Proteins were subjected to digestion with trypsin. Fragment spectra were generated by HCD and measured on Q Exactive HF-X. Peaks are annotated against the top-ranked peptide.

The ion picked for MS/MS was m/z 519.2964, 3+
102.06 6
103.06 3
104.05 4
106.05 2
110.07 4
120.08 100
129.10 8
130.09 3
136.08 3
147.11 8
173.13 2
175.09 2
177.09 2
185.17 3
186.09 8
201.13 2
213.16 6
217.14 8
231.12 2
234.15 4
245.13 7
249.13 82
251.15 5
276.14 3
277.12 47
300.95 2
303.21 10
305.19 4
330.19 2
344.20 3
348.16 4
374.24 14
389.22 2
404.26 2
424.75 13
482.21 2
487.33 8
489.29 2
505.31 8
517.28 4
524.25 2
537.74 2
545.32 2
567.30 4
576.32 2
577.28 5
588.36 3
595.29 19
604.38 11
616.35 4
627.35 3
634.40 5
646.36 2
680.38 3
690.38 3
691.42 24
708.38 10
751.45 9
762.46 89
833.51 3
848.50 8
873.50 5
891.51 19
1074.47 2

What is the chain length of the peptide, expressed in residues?
It has 15 residues.

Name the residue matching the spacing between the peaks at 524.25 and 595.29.
The difference is 71.04, which corresponds to alanine (A), residue mass 71.04.

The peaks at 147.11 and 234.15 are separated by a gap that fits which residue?
Delta = 87.04; match: serine (S) (residue mass 87.03).

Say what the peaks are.
147.11 is y1; 234.15 is y2; 305.19 is y3; 404.26 is y4; 505.31 is y5; 604.38 is y6; 751.45 is y7; 848.50 is y8; 424.75 is y8^2; 251.15 is b2; 524.25 is b5; 595.29 is b6; 708.38 is b7; 129.10 is y1-H2O; 130.09 is y1-NH3; 577.28 is b6-H2O; 517.28 is b10-H2O^2; 567.30 is a6; 680.38 is a7; 344.20 is int. PFV; 110.07 is immonium H; 120.08 is immonium F

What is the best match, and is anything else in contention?
#1 IHTDGALPFVTVASK	secure, 99%
Probable second peptide in the scan: FEAGFIAGVK, charge 2, m/z 519.79; its peaks: 277.12 is b2; 303.21 is y3; 348.16 is b3; 374.24 is y4; 487.33 is y5; 634.40 is y6; 691.42 is y7; 762.46 is y8; 891.51 is y9